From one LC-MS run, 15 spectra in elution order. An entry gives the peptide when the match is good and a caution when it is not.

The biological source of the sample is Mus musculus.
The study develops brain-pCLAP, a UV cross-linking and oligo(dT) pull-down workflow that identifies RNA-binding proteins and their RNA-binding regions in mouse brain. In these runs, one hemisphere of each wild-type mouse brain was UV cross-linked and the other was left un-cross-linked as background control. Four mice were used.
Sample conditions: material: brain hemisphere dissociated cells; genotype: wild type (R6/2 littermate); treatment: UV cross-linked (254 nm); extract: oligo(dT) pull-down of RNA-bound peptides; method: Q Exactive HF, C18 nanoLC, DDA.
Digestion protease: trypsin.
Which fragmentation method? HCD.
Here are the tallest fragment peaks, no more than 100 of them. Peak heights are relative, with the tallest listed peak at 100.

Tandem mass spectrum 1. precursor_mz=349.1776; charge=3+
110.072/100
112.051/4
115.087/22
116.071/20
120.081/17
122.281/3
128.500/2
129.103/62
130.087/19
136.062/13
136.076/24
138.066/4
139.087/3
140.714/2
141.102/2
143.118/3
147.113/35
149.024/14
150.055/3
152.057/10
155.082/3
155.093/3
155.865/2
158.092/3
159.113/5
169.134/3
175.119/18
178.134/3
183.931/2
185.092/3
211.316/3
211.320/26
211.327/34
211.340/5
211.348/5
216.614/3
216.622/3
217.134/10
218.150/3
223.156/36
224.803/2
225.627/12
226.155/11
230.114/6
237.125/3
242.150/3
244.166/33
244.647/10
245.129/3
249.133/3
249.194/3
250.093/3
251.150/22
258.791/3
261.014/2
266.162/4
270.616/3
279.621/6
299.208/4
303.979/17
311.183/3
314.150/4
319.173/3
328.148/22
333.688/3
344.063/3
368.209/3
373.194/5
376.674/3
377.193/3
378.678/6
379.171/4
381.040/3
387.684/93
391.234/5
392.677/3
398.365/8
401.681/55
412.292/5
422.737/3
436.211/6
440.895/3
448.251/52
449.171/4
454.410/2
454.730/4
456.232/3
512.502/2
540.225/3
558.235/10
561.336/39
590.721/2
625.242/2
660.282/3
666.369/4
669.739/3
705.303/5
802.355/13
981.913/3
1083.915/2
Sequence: HKEM[Dioxidation]PFPK
Match probability: 90%
Matched peaks:
- 110.072: imm. H
- 129.103: y1-18
- 401.681: b6(2+)
- 147.113: y1
- 244.166: y2
- 328.148: b5(2+)
- 130.087: y1-17
- 120.081: imm. F
- 802.355: b6
- 226.155: y2-18
- 244.647: y4(2+)
- 558.235: b4
- 279.621: b4(2+)
- 391.234: y3
- 266.162: b2
- 454.730: y7(2+)
- 392.677: b6-18(2+)
- 540.225: b4-18
- 249.133: b2-17
- 270.616: b4-18(2+)
- 377.193: b3-18

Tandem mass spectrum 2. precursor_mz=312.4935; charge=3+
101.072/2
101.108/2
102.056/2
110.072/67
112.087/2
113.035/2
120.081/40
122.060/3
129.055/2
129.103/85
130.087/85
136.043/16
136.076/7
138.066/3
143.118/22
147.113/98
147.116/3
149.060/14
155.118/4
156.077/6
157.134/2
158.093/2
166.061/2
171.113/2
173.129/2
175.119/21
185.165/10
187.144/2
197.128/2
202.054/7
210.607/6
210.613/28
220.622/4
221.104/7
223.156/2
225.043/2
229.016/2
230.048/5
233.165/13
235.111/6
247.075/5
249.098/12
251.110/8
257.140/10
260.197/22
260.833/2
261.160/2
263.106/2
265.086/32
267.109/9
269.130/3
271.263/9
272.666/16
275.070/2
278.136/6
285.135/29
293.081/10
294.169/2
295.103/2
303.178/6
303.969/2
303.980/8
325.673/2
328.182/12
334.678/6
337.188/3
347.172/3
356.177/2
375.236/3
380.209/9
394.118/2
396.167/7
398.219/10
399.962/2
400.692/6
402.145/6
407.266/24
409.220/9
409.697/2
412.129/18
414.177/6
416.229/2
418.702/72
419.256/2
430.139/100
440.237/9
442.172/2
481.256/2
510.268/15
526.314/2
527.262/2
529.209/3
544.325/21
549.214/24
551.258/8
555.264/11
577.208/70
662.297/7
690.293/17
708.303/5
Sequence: VM[Dioxidation]EHFIK
Match probability: 90%
Matched peaks:
- 430.139: int M[Dioxidation]EH
- 147.113: y1
- 130.087: y1-17
- 129.103: y1-18
- 418.702: y6(2+)
- 577.208: int M[Dioxidation]EHF
- 110.072: imm. H
- 120.081: imm. F
- 407.266: y3
- 260.197: y2
- 544.325: y4
- 412.129: int M[Dioxidation]EH-18
- 272.666: y4(2+)
- 328.182: y5-18(2+)
- 398.219: int HFI
- 396.167: int EHF-18
- 235.111: a2
- 414.177: int EHF
- 529.209: b4
- 337.188: y5(2+)
- 263.106: b2
- 101.108: imm. K
- 526.314: y4-18
- 527.262: int EHFI
- 409.697: y6-18(2+)
- 102.056: imm. E

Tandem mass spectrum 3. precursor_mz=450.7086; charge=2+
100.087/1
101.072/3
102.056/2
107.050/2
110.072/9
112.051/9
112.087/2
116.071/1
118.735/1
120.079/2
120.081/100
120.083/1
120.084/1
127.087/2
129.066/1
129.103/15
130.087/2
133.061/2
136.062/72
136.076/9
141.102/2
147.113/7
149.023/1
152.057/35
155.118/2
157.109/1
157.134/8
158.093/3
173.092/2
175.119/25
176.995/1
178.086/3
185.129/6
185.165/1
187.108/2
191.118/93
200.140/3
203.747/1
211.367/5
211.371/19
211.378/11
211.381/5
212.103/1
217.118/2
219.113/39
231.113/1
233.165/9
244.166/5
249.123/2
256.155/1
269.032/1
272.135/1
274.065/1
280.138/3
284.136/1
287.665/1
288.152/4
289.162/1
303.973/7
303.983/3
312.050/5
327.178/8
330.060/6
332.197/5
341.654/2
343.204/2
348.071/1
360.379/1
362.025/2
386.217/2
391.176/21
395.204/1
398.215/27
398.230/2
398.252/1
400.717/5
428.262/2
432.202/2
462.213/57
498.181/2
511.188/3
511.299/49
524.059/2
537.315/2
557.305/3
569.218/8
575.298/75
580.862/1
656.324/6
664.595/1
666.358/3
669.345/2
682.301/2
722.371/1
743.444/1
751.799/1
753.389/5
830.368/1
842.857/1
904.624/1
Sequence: no peptide assigned

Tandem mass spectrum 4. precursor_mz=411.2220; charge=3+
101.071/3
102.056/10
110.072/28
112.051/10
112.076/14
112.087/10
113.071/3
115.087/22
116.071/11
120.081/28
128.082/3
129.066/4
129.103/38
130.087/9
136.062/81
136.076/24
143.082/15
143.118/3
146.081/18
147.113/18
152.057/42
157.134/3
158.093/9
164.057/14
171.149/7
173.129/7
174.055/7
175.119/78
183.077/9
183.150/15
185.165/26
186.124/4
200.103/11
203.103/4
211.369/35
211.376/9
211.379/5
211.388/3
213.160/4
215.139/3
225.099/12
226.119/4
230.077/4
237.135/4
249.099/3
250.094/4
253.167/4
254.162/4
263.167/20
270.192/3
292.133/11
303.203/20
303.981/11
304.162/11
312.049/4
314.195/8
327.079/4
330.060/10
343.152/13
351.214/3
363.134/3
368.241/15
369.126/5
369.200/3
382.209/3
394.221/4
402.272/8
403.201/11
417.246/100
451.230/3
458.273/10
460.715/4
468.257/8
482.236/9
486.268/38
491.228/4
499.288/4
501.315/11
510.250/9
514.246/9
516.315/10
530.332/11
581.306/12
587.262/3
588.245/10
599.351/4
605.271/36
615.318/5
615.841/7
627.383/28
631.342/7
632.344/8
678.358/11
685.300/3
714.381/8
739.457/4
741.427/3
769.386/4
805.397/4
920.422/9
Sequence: AQM[Dioxidation]KNPILER
Match probability: 90%
Matched peaks:
- 417.246: y3
- 175.119: y1
- 605.271: b5
- 627.383: y5
- 343.152: b6-17(2+)
- 304.162: y2
- 200.103: b2
- 530.332: y4
- 102.056: imm. E
- 588.245: b5-17
- 112.087: imm. R-17
- 158.093: y1-17
- 183.077: b2-17
- 314.195: y5(2+)
- 491.228: b4
- 101.071: imm. Q
- 363.134: b3
- 587.262: b5-18
- 741.427: y6
- 685.300: b6-17

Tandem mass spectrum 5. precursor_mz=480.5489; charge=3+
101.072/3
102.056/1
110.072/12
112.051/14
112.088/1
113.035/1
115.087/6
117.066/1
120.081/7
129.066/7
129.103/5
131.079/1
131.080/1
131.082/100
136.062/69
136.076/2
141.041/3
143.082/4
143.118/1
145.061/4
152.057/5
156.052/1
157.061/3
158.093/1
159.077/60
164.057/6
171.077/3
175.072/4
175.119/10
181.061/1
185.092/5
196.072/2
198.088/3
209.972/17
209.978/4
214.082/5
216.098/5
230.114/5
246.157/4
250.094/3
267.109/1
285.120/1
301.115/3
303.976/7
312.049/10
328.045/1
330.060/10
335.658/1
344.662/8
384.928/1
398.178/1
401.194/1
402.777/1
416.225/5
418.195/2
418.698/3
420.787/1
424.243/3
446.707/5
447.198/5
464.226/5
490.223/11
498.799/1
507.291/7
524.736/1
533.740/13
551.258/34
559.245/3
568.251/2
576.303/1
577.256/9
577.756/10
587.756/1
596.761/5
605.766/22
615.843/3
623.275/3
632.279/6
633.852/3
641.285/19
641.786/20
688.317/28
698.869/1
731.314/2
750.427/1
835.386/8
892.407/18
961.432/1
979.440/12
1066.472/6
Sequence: SAAGSSSGFHSW[Dioxidation]AR
Match probability: 90%
Matched peaks:
- 131.082: a2
- 159.077: b2
- 551.258: y4
- 688.317: y5
- 605.766: y11(2+)
- 641.786: y12(2+) 13C
- 641.285: y12(2+)
- 892.407: y7
- 533.740: y9(2+)
- 979.440: y8
- 110.072: imm. H
- 490.223: y8(2+)
- 175.119: y1
- 577.756: y10(2+) 13C
- 577.256: y10(2+)
- 835.386: y6
- 344.662: y5(2+)
- 120.081: imm. F
- 129.066: int AG
- 632.279: y12-18(2+)
- 1066.472: y9
- 115.087: int AA-28
- 230.114: b3
- 596.761: y11-18(2+)
- 464.226: y3
- 446.707: y7(2+)
- 216.098: int AGS
- 447.198: y3-17
- 143.082: int AA
- 175.072: int SS
- 246.157: y2
- 145.061: int GS
- 157.061: int SS-18
- 101.072: int AG-28
- 198.088: int AGS-18
- 418.698: y6(2+) 13C
- 568.251: y10-18(2+)
- 418.195: y6(2+)
- 524.736: y9-18(2+)
- 158.093: y1-17
- 335.658: y5-18(2+)
- 117.066: int GS-28
- 112.088: imm. R-17
- 961.432: y8-18

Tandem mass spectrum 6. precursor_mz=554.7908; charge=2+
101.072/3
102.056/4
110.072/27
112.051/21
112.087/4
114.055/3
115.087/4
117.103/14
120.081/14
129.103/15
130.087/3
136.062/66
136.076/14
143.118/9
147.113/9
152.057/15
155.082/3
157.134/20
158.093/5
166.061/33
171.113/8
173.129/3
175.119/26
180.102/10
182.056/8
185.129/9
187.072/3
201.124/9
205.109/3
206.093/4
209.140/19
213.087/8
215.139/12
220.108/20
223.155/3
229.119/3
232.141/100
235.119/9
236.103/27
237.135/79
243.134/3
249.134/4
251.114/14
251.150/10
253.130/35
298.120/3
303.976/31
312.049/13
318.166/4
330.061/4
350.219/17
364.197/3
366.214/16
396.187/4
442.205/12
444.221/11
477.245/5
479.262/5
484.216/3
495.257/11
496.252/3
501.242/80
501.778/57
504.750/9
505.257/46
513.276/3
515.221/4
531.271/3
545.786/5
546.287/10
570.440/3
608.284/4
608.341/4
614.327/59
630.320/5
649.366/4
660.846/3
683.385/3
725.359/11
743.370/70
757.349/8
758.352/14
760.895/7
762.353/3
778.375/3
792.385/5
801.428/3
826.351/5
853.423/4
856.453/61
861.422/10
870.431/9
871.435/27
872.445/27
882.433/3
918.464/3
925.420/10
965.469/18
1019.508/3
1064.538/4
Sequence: VH[Oxidation]IEIGPDGR
Match probability: 75%
Matched peaks:
- 232.141: y2
- 501.242: y5
- 743.370: y7
- 856.453: y8
- 614.327: y6
- 505.257: y9(2+)
- 253.130: b2
- 110.072: imm. H
- 175.119: y1
- 366.214: b3
- 215.139: int IE-28
- 495.257: b4
- 725.359: y7-18
- 444.221: y4
- 235.119: b2-18
- 143.118: int IG-28
- 213.087: int PD
- 171.113: int IG
- 545.786: parent-18(2+)
- 158.093: y1-17
- 477.245: b4-18
- 608.341: b5
- 102.056: imm. E
- 112.087: imm. R-17
- 396.187: int H[Oxidation]IE
- 243.134: int IE
- 484.216: y5-17
- 155.082: int GP
- 496.252: y9-18(2+)

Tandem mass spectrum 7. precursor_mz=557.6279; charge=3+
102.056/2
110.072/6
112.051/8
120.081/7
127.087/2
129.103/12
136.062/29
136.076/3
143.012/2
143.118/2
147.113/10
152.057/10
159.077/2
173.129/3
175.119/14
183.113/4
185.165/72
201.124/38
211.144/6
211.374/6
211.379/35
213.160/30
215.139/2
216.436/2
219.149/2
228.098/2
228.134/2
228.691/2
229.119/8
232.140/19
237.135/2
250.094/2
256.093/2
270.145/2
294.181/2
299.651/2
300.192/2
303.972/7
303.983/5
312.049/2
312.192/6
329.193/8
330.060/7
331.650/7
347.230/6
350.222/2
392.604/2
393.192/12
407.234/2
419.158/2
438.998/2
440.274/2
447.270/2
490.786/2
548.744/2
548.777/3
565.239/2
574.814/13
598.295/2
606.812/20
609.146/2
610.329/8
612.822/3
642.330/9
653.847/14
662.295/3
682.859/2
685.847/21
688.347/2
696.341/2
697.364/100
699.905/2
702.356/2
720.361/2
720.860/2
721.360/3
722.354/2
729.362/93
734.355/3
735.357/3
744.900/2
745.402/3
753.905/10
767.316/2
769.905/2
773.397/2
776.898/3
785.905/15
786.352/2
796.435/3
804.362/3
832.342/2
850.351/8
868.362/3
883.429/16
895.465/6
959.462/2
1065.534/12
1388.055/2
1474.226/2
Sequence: VLSSAPRPLSPGDAM[Oxidation]R picked at isotope +1
Match probability: 98%
Matched peaks:
- 697.364: y14-64(2+)
- 729.362: y14(2+)
- 185.165: a2
- 213.160: b2
- 685.847: y13(2+)
- 606.812: y11(2+)
- 785.905: y15(2+)
- 175.119: y1
- 653.847: y13-64(2+)
- 574.814: y11-64(2+)
- 393.192: y3
- 753.905: y15-64(2+)
- 642.330: y12(2+)
- 329.193: y3-64
- 610.329: y12-64(2+)
- 331.650: y6(2+)
- 895.465: y9-64
- 721.360: y14-18(2+) 13C2
- 662.295: y6
- 776.898: y15-18(2+)
- 959.462: y9
- 598.295: y11-17(2+)
- 720.860: y14-18(2+) 13C
- 720.361: y14-18(2+)
- 565.239: y5
- 300.192: b3
- 299.651: y6-64(2+)

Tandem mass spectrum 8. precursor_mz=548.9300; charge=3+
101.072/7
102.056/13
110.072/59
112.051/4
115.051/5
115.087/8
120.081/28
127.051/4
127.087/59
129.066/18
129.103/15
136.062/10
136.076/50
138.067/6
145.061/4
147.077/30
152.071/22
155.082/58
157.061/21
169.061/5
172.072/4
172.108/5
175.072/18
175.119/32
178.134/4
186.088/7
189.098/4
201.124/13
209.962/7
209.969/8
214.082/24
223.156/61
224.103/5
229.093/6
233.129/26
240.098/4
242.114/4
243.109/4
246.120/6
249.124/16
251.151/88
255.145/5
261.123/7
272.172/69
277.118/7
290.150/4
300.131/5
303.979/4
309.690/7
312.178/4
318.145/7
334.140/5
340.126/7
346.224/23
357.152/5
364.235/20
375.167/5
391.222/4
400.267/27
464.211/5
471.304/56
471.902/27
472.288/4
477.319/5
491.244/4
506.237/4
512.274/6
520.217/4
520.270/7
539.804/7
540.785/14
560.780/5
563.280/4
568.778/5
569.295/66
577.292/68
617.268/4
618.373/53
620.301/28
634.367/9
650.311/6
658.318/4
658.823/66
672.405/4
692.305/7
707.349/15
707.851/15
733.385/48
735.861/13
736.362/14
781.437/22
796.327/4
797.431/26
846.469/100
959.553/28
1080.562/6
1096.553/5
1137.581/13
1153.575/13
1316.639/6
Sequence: no reliable match

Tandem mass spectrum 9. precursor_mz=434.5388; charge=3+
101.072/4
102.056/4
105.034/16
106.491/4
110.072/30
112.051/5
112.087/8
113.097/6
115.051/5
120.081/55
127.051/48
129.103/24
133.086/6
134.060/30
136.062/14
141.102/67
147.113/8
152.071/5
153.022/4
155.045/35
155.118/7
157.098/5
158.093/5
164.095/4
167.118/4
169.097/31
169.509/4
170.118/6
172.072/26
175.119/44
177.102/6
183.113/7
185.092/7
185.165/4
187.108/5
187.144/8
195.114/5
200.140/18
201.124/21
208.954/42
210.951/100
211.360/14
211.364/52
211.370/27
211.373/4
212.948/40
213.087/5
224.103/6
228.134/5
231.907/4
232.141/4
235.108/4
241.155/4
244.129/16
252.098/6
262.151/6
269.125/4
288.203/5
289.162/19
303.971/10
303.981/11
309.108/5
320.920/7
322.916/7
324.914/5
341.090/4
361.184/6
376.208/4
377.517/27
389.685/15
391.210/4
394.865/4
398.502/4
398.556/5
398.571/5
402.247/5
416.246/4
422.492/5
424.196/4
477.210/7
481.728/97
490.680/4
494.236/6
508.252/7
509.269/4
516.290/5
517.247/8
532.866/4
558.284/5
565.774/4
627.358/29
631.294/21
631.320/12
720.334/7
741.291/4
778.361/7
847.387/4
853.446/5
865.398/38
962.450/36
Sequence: GNPAPSFHW[Dioxidation]TR
Match probability: 90%
Matched peaks:
- 481.728: y7(2+)
- 120.081: imm. F
- 175.119: y1
- 865.398: y6
- 962.450: y7
- 155.045: b2-17
- 110.072: imm. H
- 377.517: y9(3+)
- 172.072: b2
- 631.294: y4
- 389.685: y5(2+)
- 112.087: imm. R-17
- 517.247: y8(2+)
- 477.210: y3-17
- 778.361: y5
- 252.098: b3-17
- 494.236: y3
- 158.093: y1-17
- 424.196: y6-18(2+)
- 847.387: y6-18
- 565.774: y9(2+)
- 269.125: b3

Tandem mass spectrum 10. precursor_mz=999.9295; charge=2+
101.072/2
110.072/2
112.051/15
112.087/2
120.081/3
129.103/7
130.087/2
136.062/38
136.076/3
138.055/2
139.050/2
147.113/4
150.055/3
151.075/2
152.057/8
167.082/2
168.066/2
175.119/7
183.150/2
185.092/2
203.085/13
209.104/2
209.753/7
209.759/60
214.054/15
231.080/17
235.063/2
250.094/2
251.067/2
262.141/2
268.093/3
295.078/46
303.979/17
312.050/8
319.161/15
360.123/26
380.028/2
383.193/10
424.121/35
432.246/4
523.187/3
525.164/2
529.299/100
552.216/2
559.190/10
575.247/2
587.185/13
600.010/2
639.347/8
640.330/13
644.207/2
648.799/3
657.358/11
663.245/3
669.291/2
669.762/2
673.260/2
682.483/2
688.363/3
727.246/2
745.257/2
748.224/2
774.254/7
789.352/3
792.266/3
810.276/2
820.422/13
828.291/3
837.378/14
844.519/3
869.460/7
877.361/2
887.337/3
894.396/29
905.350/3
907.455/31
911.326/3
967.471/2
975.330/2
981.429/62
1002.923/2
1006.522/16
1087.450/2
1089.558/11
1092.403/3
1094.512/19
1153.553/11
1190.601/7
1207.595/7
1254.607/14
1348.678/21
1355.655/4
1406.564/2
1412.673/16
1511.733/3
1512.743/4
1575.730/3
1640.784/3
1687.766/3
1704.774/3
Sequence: MM[Dioxidation]EYGTTM[Oxidation]VSYQPLGDK
Match probability: 50%
Other possibilities: M[Dioxidation]MEYGTTM[Oxidation]VSYQPLGDK (40%)
Too few site-determining ions to place the modification firmly.
Matched peaks under the best match:
- 529.299: y5
- 295.078: b2
- 424.121: b3
- 907.455: y8
- 1348.678: y13-64
- 1412.673: y13
- 1006.522: y9
- 319.161: y3
- 1254.607: y11
- 587.185: b4
- 640.330: y6-17
- 820.422: y7
- 1153.553: y10
- 657.358: y6
- 1089.558: y10-64
- 383.193: int PLGD
- 559.190: a4
- 639.347: y6-18
- 129.103: y1-18
- 1190.601: y11-64
- 1355.655: y12
- 432.246: y4
- 147.113: y1
- 1512.743: y14-64 13C
- 1511.733: y14-64
- 1575.730: y14
- 1704.774: y15
- 1092.403: b9
- 828.291: b7-18
- 1640.784: y15-64
- 1687.766: y15-17
- 136.076: imm. Y
- 1406.564: b12-64
- 644.207: b5
- 262.141: y2
- 727.246: b6-18
- 101.072: imm. Q
- 745.257: b6
- 130.087: y1-17
- 975.330: b8-18

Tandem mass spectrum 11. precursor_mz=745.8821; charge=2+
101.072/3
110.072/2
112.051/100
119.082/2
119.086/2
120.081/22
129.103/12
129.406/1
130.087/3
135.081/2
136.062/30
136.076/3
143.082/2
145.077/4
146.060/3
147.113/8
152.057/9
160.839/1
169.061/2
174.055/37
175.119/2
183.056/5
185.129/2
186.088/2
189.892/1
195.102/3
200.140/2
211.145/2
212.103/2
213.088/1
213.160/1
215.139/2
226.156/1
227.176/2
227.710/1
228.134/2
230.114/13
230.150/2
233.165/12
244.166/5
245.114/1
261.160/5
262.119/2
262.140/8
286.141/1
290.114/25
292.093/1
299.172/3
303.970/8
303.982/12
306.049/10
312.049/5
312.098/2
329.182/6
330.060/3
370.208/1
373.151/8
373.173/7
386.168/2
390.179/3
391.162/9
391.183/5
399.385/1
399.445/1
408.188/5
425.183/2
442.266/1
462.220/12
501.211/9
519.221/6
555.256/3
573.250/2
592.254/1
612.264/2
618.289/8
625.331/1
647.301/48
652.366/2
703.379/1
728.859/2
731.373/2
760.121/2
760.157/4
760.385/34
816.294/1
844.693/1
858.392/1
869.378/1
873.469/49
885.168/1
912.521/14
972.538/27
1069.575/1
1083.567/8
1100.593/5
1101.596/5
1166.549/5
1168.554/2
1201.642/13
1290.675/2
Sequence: AW[Dioxidation]TQVLLGQAEDK
Match probability: 90%
Matched peaks:
- 873.469: y8
- 647.301: y6
- 760.385: y7
- 972.538: y9
- 290.114: b2
- 230.114: int TQ
- 1201.642: y11
- 129.103: y1-18
- 462.220: y4
- 501.211: b4-18
- 391.162: b3
- 373.151: b3-18
- 262.140: y2
- 147.113: y1
- 618.289: b5
- 373.173: y3-18
- 519.221: b4
- 329.182: int TQV
- 391.183: y3
- 130.087: y1-17
- 299.172: int LGQ
- 101.072: imm. Q
- 731.373: b6
- 262.119: a2
- 186.088: int GQ
- 200.140: int QV-28
- 212.103: int TQ-18
- 227.176: int LL
- 573.250: y5-17
- 228.134: int QV
- 386.168: int GQAE
- 370.208: int LGQA
- 213.160: int VL
- 245.114: y2-17
- 442.266: int TQVL
- 703.379: a6

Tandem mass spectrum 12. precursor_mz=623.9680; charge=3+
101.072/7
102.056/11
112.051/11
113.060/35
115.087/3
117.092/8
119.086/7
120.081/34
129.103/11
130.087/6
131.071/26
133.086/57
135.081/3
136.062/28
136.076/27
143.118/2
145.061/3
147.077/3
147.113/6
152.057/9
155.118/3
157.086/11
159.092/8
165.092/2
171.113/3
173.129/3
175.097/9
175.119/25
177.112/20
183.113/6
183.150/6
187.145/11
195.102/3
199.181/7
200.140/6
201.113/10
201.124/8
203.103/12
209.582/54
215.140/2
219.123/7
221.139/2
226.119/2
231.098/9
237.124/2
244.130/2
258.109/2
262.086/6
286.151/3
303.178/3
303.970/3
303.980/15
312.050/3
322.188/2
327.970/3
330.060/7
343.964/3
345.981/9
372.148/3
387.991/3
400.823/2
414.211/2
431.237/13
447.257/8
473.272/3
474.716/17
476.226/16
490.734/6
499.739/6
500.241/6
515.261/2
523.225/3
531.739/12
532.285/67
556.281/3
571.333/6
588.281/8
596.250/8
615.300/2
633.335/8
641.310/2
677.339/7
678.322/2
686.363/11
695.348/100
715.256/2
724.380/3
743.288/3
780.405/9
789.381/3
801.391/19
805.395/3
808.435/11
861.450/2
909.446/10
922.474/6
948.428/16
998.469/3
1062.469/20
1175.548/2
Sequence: N[Deamidated]GFRPLDM[Oxidation]NLYTQQR
Match probability: 98%
Matched peaks:
- 695.348: y5
- 532.285: y4
- 120.081: imm. F
- 136.076: imm. Y
- 175.119: y1
- 1062.469: b9
- 801.391: b7
- 474.716: b8(2+)
- 948.428: b8
- 476.226: b4
- 431.237: y3
- 531.739: b9(2+)
- 808.435: y6
- 686.363: b6
- 588.281: b10(2+)
- 101.072: imm. Q
- 677.339: y5-18
- 922.474: y7
- 262.086: int M[Oxidation]N
- 303.178: y2
- 145.061: a2
- 523.225: b9-17(2+)
- 998.469: b9-64
- 286.151: y2-17
- 1175.548: b10
- 515.261: y4-17
- 414.211: y3-17
- 678.322: y5-17

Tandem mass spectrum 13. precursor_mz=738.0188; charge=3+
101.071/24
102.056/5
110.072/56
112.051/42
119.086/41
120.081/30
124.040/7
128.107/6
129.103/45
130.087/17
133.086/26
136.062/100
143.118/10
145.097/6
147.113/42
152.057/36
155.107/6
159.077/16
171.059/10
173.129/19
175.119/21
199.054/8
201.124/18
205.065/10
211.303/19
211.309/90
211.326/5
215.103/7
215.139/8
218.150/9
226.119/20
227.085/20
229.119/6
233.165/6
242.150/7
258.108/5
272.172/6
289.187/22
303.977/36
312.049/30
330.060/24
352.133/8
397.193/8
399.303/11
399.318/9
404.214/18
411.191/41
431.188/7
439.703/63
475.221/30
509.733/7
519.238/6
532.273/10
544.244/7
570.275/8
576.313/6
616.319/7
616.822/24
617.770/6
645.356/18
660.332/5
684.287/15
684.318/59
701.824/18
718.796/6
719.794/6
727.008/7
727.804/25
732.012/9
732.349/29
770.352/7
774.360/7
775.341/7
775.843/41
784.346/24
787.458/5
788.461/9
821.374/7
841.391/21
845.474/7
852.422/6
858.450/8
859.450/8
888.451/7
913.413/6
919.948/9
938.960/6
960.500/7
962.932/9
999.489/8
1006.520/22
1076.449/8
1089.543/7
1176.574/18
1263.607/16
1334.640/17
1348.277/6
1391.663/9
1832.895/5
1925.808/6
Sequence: no peptide assigned

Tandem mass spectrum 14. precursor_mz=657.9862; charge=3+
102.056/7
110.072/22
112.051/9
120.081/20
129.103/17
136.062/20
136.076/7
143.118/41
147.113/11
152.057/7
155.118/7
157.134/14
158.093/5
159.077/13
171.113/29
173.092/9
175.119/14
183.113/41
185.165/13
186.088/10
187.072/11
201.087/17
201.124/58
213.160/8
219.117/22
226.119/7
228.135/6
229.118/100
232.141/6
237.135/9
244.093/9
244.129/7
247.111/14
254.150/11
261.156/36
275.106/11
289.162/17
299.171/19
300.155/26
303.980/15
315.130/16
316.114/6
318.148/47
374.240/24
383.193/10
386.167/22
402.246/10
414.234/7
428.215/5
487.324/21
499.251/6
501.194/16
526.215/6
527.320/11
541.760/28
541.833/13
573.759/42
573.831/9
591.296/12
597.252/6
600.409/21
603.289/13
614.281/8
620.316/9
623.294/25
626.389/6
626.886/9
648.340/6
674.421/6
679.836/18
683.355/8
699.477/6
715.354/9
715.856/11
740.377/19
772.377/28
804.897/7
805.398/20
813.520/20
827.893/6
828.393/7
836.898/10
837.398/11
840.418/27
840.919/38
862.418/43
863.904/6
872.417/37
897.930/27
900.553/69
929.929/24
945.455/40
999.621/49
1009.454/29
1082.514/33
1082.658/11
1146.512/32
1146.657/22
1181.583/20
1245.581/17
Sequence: LDAENAIVHM[Oxidation]GGQW[Dioxidation]LGGR
Match probability: 90%
Matched peaks:
- 229.118: b2
- 201.124: a2
- 862.418: y8
- 573.759: y10(2+)
- 945.455: y9-64
- 840.919: y16-64(2+) 13C
- 872.417: y16(2+)
- 1082.514: y10-64
- 1146.512: y10
- 1009.454: y9
- 772.377: y14(2+)
- 541.760: y10-64(2+)
- 840.418: y16-64(2+)
- 897.930: y17-64(2+)
- 300.155: b3
- 623.294: y11(2+)
- 929.929: y17(2+)
- 110.072: imm. H
- 386.167: int AENA
- 805.398: y7
- 1181.583: y11-64
- 299.171: int NAI
- 740.377: y14-64(2+)
- 679.836: y12(2+)
- 289.162: y3
- 1245.581: y11
- 315.130: int AEN
- 175.119: y1
- 603.289: y5-17
- 591.296: y11-64(2+)
- 837.398: y15(2+) 13C
- 715.856: y13(2+) 13C
- 402.246: y4
- 836.898: y15(2+)
- 715.354: y13(2+)
- 620.316: y5
- 683.355: y13-64(2+)
- 614.281: b6
- 102.056: imm. E
- 828.393: y15-17(2+)
- 804.897: y15-64(2+)
- 316.114: int DAE
- 597.252: b6-17
- 526.215: b5-17
- 232.141: y2
- 827.893: y15-18(2+)
- 863.904: y16-17(2+)
- 228.135: int LGG
- 158.093: y1-17
- 428.215: int ENAI

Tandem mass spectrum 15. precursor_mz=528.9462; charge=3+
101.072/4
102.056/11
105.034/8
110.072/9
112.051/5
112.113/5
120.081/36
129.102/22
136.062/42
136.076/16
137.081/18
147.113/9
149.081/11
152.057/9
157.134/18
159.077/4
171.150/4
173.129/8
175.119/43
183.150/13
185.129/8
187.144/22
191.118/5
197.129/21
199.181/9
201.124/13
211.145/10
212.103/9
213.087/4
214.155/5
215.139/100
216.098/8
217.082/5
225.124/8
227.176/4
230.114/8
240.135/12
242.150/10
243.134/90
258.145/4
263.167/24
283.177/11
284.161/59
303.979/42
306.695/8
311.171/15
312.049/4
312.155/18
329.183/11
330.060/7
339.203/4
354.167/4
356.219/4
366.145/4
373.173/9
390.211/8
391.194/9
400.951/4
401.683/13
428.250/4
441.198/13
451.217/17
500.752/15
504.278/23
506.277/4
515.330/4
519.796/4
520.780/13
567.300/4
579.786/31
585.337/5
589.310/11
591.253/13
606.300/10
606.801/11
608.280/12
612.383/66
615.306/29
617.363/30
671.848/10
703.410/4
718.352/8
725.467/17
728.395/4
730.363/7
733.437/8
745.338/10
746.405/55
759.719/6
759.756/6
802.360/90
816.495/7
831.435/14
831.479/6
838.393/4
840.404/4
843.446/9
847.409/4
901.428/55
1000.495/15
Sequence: LEIAGTVVGHW[Dioxidation]AGSR
Match probability: 90%
Matched peaks:
- 215.139: a2
- 802.360: y7
- 243.134: b2
- 901.428: y8
- 175.119: y1
- 579.786: y11(2+)
- 615.306: y12(2+)
- 451.217: y8(2+)
- 500.752: y9(2+)
- 1000.495: y9
- 401.683: y7(2+)
- 591.253: y5-17
- 240.135: int GTV-18
- 608.280: y5
- 606.801: y12-18(2+) 13C
- 589.310: b11-18(2+)
- 329.183: int AGTV
- 102.056: imm. E
- 745.338: y6
- 671.848: y13(2+)
- 242.150: int IAG
- 606.300: y12-18(2+)
- 373.173: y6(2+)
- 110.072: imm. H
- 212.103: int AGT-18
- 390.211: y4
- 216.098: int AGS
- 230.114: int AGT
- 225.124: b2-18
- 258.145: int GTV
- 356.219: b3